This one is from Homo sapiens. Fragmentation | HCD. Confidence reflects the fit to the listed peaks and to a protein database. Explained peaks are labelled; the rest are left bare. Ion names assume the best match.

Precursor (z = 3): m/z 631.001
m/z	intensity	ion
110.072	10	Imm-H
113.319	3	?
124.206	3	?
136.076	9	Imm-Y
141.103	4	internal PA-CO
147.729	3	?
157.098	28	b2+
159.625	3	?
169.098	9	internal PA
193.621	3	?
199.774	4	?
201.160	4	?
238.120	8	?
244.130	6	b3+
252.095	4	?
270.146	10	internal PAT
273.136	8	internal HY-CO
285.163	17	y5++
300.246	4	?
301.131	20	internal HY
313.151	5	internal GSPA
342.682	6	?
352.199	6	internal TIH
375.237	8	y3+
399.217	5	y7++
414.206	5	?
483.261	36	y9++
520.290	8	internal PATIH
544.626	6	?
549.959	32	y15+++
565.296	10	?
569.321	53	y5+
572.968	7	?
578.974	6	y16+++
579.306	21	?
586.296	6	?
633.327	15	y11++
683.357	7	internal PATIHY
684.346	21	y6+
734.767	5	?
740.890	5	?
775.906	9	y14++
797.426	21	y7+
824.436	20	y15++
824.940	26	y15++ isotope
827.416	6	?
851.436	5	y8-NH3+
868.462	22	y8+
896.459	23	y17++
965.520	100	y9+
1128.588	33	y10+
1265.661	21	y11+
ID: VGSPATIHYPALDGHLSR - 99%
Mods: none
Calculated mass: 1889.9748 Da
Share of listed intensity explained: 84%
Cleavages seen: 12 of 17
From protein: Synaptobrevin homolog YKT6 (YKT6, O15498)
Stretches of unproven order: A5-I7, G14-H15, L16-R18